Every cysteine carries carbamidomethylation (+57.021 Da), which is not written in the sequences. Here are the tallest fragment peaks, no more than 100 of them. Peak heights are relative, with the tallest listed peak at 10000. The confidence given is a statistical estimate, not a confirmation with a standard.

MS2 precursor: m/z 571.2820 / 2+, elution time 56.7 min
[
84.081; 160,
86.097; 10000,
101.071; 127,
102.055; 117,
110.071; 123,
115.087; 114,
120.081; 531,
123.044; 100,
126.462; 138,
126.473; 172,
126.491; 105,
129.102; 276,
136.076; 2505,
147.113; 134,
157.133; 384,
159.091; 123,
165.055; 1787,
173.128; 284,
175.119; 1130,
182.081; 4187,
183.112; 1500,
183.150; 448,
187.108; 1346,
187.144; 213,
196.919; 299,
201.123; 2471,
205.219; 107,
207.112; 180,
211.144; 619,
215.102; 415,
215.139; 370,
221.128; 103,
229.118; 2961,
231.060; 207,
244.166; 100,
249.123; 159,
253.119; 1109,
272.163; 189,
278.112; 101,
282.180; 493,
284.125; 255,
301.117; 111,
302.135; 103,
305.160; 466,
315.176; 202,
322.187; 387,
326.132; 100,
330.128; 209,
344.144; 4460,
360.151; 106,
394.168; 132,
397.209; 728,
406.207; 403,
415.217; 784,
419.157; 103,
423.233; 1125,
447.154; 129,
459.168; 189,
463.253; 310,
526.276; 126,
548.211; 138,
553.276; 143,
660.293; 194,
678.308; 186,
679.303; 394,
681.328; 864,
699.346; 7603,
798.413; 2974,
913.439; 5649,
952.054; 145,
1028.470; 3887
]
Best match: LDDVEFTFR (confidence 0.99)
Chemical formula: C52H76N12O17
Calculated mass: 1140.5451 Da
Explained intensity: 70%
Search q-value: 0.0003
Taxon: Sordaria macrospora
Fragment assignments: 175.119 y1, 322.187 y2, 423.233 y3, 699.346 y5, 798.413 y6, 913.439 y7, 1028.470 y8, 229.118 b2, 344.144 b3, 305.160 y2-NH3, 406.207 y3-NH3, 553.276 y4-NH3, 681.328 y5-H2O, 326.132 b3-H2O, 201.123 a2, 187.108 int DV-CO, 215.102 int DV, 221.128 int FT-CO, 231.060 int DD, 249.123 int FT, 330.128 int DDV, 459.168 int DDVE, 86.097 imm L/I, 102.055 imm E, 120.081 imm F

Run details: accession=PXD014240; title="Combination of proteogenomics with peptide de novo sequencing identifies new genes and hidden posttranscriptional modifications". The specimen is from Sordaria macrospora. Sample conditions: strain: R19027 (wild type); genotype: wild type; genome: PRJNA391581; material: mycelium; time: 7 days; medium: BMM liquid medium; method: trypsin digestion, pH 8. Enzyme used for proteolysis: trypsin.